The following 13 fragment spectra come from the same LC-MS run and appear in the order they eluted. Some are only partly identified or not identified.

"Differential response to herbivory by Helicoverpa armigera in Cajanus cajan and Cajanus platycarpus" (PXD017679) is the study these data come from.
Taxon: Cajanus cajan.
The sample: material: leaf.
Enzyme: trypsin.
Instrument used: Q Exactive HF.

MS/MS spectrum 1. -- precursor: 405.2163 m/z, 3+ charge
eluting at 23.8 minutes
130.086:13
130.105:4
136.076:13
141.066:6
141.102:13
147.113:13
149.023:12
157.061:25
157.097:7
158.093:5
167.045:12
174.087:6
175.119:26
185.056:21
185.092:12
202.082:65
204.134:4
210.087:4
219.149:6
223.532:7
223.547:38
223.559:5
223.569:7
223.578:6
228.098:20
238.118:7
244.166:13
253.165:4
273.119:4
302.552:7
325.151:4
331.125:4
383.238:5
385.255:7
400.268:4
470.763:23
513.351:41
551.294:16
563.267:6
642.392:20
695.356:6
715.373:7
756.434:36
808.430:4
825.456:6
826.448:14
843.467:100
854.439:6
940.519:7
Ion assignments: {"y1-NH3": 130.09, "y1": 147.11, "int(PS-CO)": 157.10, "a2": 174.09, "b2-NH3": 185.06, "int(PS)": 185.09, "b2": 202.08, "y2": 244.17, "b3": 273.12, "int(SNE)": 331.13, "y3-NH3": 383.24, "y3": 400.27, "y8++": 470.76, "y4": 513.35, "y5": 642.39, "y6": 756.43, "y7-H2O": 825.46, "y7-NH3": 826.45, "y7": 843.47, "y8": 940.52}
Sequences that fit:
#1 SNAPSNELRPK at M+1 (firm, 99%)
Elemental formula: C50H85N17O18
Calculated monoisotopic mass: 1211.6258 Da
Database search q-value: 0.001
Residues the ladder does not order: S1-N2

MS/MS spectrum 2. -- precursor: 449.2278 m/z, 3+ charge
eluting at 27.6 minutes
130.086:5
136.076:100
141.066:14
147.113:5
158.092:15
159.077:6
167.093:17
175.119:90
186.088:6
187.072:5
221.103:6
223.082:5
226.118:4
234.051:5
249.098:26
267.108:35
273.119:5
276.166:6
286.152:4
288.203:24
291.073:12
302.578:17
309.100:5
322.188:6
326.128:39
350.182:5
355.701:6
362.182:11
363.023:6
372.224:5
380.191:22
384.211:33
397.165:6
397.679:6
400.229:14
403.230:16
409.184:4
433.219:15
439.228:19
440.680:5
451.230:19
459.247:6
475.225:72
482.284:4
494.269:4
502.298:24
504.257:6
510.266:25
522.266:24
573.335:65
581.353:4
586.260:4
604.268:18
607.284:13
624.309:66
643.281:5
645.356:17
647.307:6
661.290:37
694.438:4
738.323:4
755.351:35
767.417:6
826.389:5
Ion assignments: {"immonium Y": 136.08, "y1-NH3": 158.09, "y1": 175.12, "b4++": 226.12, "b2-H2O": 249.10, "b2": 267.11, "y2-H2O": 286.15, "int(HIA)": 322.19, "b3-H2O": 362.18, "b3": 380.19, "b4-H2O": 433.22, "b4": 451.23, "y4": 475.23, "a5": 494.27, "b5-H2O": 504.26, "b5": 522.27}
Sequences that fit:
#1 EHIAAYGKGNER at M+1 (firm, 99%)
Elemental formula: C57H89N19O19
Calculated monoisotopic mass: 1343.6582 Da
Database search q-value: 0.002
Residues the ladder does not order: E1-H2, Y6-K8, G9-E11

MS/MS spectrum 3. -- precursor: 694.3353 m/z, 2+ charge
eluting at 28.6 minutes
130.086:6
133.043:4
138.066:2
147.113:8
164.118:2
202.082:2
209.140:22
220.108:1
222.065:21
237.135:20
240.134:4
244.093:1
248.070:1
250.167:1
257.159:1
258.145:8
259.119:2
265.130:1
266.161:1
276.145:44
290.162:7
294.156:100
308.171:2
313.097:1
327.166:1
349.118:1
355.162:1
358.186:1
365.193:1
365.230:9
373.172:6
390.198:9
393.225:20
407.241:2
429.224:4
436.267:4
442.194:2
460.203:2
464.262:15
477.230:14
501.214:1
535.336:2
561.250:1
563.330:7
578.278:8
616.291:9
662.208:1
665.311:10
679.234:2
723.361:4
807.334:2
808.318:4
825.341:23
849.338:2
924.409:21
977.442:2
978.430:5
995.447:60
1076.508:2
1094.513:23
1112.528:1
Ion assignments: {"y1-NH3": 130.09, "immonium C(cam)": 133.04, "y1": 147.11, "int(SN)": 202.08, "int(VH-CO)": 209.14, "int(VH)": 237.14, "int(NE)": 244.09, "int(C(cam)S)": 248.07, "y2-H2O": 258.15, "a3": 266.16, "b3-H2O": 276.15, "b3": 294.16, "int(HVA)": 308.17, "int(C(cam)ST)": 349.12, "a4": 365.23, "y3-NH3": 373.17, "y3": 390.20, "b4": 393.23, "int(VHVA)": 407.24, "a5": 436.27, "y4-NH3": 460.20, "b5": 464.26, "y4": 477.23, "a6": 535.34, "y5-NH3": 561.25, "b6": 563.33, "y5": 578.28, "y11++": 616.29, "y6": 665.31, "b7": 723.36, "y7-H2O": 807.33, "y7-NH3": 808.32, "y7": 825.34, "y8": 924.41, "y9-H2O": 977.44, "y9": 995.45, "y10-H2O": 1076.51, "y10": 1094.51}
Sequences that fit:
#1 GVHVAVC(cam)STSNEK (firm, 99%)
Elemental formula: C56H94N18O21S
Calculated monoisotopic mass: 1386.6562 Da
Mass error: -0.1 ppm
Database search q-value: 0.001
Specificity: one end was not made by the enzyme
Residues the ladder does not order: G1-V2, N11-E12

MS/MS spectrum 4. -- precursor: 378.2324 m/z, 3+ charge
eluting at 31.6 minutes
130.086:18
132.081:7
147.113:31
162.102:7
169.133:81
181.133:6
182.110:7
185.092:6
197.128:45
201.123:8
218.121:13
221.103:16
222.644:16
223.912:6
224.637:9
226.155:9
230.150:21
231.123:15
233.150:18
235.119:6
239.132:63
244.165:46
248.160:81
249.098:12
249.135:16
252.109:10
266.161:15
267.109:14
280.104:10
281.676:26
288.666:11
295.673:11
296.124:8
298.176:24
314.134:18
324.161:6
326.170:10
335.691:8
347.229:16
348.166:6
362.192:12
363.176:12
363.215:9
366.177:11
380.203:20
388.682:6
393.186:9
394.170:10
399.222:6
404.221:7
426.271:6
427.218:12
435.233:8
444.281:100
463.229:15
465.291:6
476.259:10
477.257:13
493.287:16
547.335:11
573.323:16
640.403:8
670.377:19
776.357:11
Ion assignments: nothing assigned
Sequences that fit: not identified

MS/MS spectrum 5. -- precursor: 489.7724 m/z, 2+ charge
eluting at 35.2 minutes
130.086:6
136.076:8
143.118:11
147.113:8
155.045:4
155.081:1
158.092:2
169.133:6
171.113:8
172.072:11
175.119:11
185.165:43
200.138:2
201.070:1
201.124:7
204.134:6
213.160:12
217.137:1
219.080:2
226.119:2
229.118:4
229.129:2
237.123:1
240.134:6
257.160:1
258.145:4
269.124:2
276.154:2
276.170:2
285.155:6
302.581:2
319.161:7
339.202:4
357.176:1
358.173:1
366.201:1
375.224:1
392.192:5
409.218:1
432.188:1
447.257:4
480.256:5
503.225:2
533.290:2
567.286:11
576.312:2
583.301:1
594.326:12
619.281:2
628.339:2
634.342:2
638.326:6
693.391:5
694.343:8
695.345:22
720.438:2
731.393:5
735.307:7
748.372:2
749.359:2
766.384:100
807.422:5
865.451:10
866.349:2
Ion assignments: {"immonium Y": 136.08, "int(VA-CO)": 143.12, "y1-NH3": 158.09, "int(VA)": 171.11, "y1": 175.12, "a2": 185.17, "b2": 213.16, "y2-NH3": 229.13, "y3-NH3": 392.19, "y3": 409.22, "y4": 480.26, "y5": 567.29, "y6": 638.33, "y7": 695.35, "y8-H2O": 748.37, "y8-NH3": 749.36, "y8": 766.38, "y9": 865.45}
Sequences that fit:
#1 IVAGASAYAR (firm, 99%)
Elemental formula: C43H71N13O13
Calculated monoisotopic mass: 977.5294 Da
Mass error: +0.8 ppm
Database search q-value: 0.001
Specificity: one end was not made by the enzyme
Residues the ladder does not order: Y8-A9

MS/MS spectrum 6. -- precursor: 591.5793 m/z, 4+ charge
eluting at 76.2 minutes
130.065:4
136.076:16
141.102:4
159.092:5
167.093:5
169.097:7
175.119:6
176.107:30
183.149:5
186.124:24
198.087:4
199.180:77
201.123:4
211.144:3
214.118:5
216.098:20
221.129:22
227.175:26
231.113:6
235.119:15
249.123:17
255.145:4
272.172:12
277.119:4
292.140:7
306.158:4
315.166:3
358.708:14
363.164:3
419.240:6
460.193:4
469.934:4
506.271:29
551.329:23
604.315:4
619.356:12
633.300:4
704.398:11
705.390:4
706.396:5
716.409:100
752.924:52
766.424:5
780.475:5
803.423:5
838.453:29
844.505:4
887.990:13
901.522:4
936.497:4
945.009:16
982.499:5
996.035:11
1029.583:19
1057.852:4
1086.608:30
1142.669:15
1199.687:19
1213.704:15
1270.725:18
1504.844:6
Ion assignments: {"y1": 175.12, "int(PL-CO)": 183.15, "int(NV-CO)": 186.12, "int(TN-H2O)": 198.09, "a2": 199.18, "int(LS)": 201.12, "int(PL)": 211.14, "int(NV)": 214.12, "int(TN)": 216.10, "int(FT-CO)": 221.13, "b2": 227.18, "int(FT-H2O)": 231.11, "int(FT)": 249.12, "y2-NH3": 255.15, "y2": 272.17, "int(PH(cam))": 292.14, "int(TNV)": 315.17, "y6++": 358.71, "int(FTN)": 363.16, "y3": 419.24, "y12+++": 469.93, "y4": 506.27, "y5": 619.36, "y12++": 704.40, "y6": 716.41, "y13++": 752.92, "y15++": 838.45, "y7": 844.51, "y16++": 887.99, "y17-NH3++": 936.50, "y17++": 945.01, "y9": 1029.58, "y10": 1142.67, "y11": 1213.70, "y13": 1504.84}
Sequences that fit:
#1 IIFTNVGNPH(cam)ALGQKPLSFPR (tentative, 40%)
#2 IIFTNVGNPHALGQK(cam)PLSFPR (speculative, 35%)
The peaks do not settle the modification site.

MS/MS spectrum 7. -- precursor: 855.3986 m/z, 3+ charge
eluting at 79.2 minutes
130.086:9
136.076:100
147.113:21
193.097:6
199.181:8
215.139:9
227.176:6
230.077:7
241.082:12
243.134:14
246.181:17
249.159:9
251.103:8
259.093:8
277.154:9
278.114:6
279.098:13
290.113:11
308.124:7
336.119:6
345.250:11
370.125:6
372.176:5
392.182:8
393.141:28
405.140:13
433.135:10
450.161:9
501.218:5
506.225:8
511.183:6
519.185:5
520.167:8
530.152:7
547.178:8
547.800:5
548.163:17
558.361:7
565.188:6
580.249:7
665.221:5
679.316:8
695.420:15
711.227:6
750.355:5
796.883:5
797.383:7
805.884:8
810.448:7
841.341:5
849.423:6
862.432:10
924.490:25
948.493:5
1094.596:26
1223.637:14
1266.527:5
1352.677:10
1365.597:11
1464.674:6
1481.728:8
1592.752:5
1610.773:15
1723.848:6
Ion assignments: {"y1-NH3": 130.09, "immonium Y": 136.08, "y1": 147.11, "int(LI-CO)": 199.18, "int(IE-CO)": 215.14, "int(LI)": 227.18, "int(ND)": 230.08, "int(EE-H2O)": 241.08, "int(IE)": 243.13, "y2": 246.18, "int(YL-CO)": 249.16, "int(DY-CO)": 251.10, "int(EE)": 259.09, "int(YL)": 277.15, "int(YN)": 278.11, "int(DY)": 279.10, "a3": 308.12, "b3": 336.12, "y3": 345.25, "int(IEE)": 372.18, "int(DYL)": 392.18, "int(YND)": 393.14, "b4-NH3": 433.14, "b4": 450.16, "int(IEEE)": 501.22, "int(NDYL)": 506.23, "b5-H2O": 547.18, "y10++": 547.80, "b5-NH3": 548.16, "y5": 558.36, "b5": 565.19, "y6": 695.42, "b6-NH3": 711.23, "y14-H2O++": 796.88, "y14-H2O++ iso1": 797.38, "y14++": 805.88, "y7": 810.45, "b7": 841.34, "y15++": 862.43, "y8": 924.49, "y10": 1094.60, "y11": 1223.64, "y12": 1352.68, "y13": 1481.73, "y14-H2O": 1592.75, "y14": 1610.77, "y15": 1723.85}
Sequences that fit:
#1 N(deam)GYNDYLIEEEEGINDHNVVVK (good, 85%)
Elemental formula: C111H166N28O42
Calculated monoisotopic mass: 2563.1714 Da
Mass error: +1.0 ppm
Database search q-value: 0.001
Residues the ladder does not order: N1-Y3, Y6-L7, G13-I14, N18-V19

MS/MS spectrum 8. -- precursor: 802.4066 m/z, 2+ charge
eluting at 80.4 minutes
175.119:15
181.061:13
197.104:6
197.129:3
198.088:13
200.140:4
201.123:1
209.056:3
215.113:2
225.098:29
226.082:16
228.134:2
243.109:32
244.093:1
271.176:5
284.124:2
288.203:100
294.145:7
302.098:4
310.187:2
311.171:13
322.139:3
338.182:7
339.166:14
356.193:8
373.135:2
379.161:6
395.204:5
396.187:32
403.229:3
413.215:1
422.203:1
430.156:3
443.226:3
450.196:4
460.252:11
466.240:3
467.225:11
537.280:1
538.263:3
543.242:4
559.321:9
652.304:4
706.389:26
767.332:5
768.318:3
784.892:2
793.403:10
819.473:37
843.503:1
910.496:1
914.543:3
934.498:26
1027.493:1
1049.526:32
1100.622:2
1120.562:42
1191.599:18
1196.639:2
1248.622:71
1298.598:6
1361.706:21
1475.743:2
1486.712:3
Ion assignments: nothing assigned
Sequences that fit: unidentified

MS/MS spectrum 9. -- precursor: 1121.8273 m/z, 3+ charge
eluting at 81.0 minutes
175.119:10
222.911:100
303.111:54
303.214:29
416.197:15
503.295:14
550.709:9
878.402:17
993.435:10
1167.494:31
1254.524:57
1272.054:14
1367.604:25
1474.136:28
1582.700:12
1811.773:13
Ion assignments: {"y1": 175.12, "b3": 303.11, "y2": 303.21, "b4": 416.20, "y4": 503.30, "y7": 878.40, "y8": 993.44, "y10": 1167.49, "y11": 1254.52, "y23++": 1272.05, "y12": 1367.60, "y27++": 1474.14, "y14": 1582.70, "y16": 1811.77}
Sequences that fit:
#1 MGNLSETSPLESAFSNDSQLSSSDMEDAEKR at M+1 (good, 90%)
Elemental formula: C135H216N38O58S2
Calculated monoisotopic mass: 3361.4562 Da
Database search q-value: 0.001
Residues the ladder does not order: M1-N3, S5-S8, P9-S15, N16-D17, S18-Q19, M25-D27, A28-E29

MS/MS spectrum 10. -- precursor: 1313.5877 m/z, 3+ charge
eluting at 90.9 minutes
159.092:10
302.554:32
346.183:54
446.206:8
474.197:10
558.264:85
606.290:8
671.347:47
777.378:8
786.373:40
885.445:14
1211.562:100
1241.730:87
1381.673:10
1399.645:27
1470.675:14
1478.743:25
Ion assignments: {"immonium W": 159.09, "y4": 346.18, "a4": 446.21, "b4": 474.20, "y6": 558.26, "y12++": 606.29, "y7": 671.35, "y8": 786.37, "y9": 885.45, "y12": 1211.56, "y14": 1399.65, "y15": 1470.68}
Sequences that fit:
#1 ATDWIFNNPDASVTNMDATTSNTASTPNDVDLPDGGGR at M+1 (tentative, 60%)

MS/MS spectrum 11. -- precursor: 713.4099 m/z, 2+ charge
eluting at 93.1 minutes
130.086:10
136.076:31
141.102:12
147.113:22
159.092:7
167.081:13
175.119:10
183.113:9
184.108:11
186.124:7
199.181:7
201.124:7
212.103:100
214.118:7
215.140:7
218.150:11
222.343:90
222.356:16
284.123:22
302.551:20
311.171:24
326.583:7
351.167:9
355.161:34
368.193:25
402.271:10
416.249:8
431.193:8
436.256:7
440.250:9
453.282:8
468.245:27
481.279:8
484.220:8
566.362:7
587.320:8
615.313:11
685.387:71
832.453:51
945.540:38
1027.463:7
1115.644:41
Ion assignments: {"y1-NH3": 130.09, "y1": 147.11, "a2": 184.11, "int(NV-CO)": 186.12, "y2-NH3": 201.12, "b2": 212.10, "int(NV)": 214.12, "y2": 218.15, "int(PAD)": 284.12, "b3": 311.17, "b4-NH3": 351.17, "int(PADA)": 355.16, "b4": 368.19, "y4": 402.27, "int(FPAD)": 431.19, "a5": 453.28, "int(PADAI)": 468.25, "b5": 481.28, "y7": 685.39, "y8": 832.45, "y9": 945.54, "y11": 1115.64}
Sequences that fit:
#1 PNVGLLFPADAIAK (firm, 99%)
Elemental formula: C67H108N16O18
Calculated monoisotopic mass: 1424.8028 Da
Mass error: +1.7 ppm
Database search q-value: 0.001
Specificity: one end was not made by the enzyme
Residues the ladder does not order: P1-N2, P8-D10, A11-I12

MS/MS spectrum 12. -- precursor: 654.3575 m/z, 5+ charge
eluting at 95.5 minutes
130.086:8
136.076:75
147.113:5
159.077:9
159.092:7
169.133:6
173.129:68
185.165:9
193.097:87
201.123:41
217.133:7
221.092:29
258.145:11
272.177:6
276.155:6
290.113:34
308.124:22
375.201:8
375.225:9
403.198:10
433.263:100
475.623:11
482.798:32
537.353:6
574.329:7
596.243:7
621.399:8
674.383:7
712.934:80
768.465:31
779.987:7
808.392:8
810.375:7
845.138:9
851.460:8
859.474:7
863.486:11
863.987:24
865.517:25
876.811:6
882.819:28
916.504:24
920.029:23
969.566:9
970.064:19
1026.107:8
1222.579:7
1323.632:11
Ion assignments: {"y1-NH3": 130.09, "immonium Y": 136.08, "y1": 147.11, "int(TG)": 159.08, "immonium W": 159.09, "int(SL-CO)": 173.13, "a2": 193.10, "int(SL)": 201.12, "b2": 221.09, "y2-H2O": 258.15, "y2": 276.16, "b3-H2O": 290.11, "b3": 308.12, "y3": 375.23, "b4-H2O": 403.20, "y13+++": 475.62, "y6": 674.38, "y13++": 712.93, "y15++": 863.49, "y15++ iso1": 863.99, "y24+++": 882.82, "y25+++": 916.50, "y16++": 920.03, "y17++": 969.57, "y17++ iso1": 970.06, "y18++": 1026.11}
Sequences that fit:
#1 GYSLVTGGTENHLVLWDLRPLGLTGNKVEK at M+1 (good, 90%)
Elemental formula: C147H236N40O44
Calculated monoisotopic mass: 3265.7459 Da
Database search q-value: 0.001
Residues the ladder does not order: G1-Y2, L4-V5, G7-H12, W16-D17, L18-T24, G25-K27

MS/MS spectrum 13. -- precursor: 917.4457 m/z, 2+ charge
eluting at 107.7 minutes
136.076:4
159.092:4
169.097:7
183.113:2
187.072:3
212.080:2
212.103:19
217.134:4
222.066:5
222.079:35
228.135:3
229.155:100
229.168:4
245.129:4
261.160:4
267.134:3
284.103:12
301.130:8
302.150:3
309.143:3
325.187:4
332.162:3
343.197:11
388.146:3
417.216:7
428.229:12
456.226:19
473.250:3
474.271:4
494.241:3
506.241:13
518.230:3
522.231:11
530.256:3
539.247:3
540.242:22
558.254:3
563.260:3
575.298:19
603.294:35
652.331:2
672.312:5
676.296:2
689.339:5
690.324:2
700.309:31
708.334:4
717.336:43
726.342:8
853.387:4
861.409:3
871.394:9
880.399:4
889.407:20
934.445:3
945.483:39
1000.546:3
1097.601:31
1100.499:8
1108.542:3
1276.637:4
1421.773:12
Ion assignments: {"immonium Y": 136.08, "int(PGG)": 212.10, "b3": 228.14, "y2": 229.16, "int(GPF)": 302.15, "y3-H2O": 325.19, "int(PAY)": 332.16, "y3": 343.20, "int(PGGPF)": 456.23, "int(PFFN)": 506.24, "a7": 530.26, "b7-H2O": 540.24, "b7": 558.25, "int(PFFNP)": 603.29, "b9-H2O": 708.33, "b9": 726.34, "a10": 861.41, "b10-H2O": 871.39, "b10": 889.41, "y9": 945.48, "b13": 1100.50, "y10": 1108.54, "y12": 1276.64}
Sequences that fit:
#1 GLGGSGEPAYPGGPFFNPL (good, 90%)
Elemental formula: C86H120N20O25
Calculated monoisotopic mass: 1832.8733 Da
Mass error: +1.9 ppm
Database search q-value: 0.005
Specificity: one end was not made by the enzyme
Residues the ladder does not order: G1-G3, G4-E7, P8-A9, P11-G13, P14-F16, P18-L19